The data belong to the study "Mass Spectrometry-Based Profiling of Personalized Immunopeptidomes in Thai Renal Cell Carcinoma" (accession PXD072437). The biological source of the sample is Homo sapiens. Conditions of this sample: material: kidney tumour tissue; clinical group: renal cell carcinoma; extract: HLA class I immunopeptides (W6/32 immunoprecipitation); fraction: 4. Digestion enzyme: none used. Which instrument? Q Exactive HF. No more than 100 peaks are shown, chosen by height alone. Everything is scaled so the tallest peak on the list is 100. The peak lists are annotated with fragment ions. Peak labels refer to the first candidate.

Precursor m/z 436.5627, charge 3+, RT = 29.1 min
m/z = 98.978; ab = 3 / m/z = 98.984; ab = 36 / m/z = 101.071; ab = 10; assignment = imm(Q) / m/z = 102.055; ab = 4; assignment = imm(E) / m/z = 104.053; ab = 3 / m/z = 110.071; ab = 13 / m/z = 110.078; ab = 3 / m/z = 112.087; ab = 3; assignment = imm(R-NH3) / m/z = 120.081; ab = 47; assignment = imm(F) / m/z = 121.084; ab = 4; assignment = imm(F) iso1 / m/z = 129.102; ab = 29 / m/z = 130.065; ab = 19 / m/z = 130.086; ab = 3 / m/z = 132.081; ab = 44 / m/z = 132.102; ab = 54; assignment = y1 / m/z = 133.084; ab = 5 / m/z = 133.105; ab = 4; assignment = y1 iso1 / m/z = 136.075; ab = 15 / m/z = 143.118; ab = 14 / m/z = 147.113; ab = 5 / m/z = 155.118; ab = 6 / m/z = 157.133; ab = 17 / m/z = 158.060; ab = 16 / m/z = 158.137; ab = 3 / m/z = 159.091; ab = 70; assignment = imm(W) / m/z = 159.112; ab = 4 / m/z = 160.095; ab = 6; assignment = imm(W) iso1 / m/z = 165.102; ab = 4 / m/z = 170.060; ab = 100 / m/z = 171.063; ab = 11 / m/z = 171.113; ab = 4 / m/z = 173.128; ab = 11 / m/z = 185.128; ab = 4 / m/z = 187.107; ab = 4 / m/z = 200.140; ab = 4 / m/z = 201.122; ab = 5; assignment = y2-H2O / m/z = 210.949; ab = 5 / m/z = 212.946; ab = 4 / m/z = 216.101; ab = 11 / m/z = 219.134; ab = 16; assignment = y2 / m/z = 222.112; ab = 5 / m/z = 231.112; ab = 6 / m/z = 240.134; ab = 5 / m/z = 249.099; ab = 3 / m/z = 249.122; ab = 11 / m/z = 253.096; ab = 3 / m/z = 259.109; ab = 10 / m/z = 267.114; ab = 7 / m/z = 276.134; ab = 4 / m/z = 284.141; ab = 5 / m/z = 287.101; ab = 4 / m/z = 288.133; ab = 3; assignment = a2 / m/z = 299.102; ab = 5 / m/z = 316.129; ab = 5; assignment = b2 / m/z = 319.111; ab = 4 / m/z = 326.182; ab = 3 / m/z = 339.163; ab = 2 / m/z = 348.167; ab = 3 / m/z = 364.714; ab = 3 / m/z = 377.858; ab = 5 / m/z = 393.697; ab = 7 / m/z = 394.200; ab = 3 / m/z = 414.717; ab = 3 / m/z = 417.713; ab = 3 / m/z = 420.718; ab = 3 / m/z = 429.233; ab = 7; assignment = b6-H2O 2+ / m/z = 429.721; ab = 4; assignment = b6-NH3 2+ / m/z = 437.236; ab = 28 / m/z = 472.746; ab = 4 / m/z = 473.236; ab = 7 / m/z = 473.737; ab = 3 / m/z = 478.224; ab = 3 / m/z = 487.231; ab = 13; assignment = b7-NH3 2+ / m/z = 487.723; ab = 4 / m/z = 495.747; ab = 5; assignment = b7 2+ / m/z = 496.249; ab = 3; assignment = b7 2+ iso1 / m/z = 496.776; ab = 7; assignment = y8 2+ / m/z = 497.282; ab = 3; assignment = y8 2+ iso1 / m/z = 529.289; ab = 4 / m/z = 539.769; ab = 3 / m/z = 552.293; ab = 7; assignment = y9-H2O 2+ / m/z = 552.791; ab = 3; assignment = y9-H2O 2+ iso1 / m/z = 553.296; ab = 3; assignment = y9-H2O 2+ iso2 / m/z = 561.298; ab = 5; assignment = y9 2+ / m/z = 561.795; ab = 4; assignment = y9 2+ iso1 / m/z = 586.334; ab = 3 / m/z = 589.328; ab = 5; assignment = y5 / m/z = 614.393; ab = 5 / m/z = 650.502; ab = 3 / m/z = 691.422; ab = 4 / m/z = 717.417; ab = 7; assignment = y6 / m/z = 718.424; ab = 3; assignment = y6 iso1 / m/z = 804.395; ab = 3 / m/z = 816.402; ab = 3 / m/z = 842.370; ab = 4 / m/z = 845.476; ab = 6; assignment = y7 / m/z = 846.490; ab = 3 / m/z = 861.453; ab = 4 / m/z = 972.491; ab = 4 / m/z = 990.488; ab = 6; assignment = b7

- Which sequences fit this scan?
  WEFQKRDVSL (firm, 99%)

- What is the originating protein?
  182 kDa tankyrase-1-binding protein (TNKS1BP1, Q9C0C2), residues 928 to 937.

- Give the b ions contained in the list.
  b2 and b7.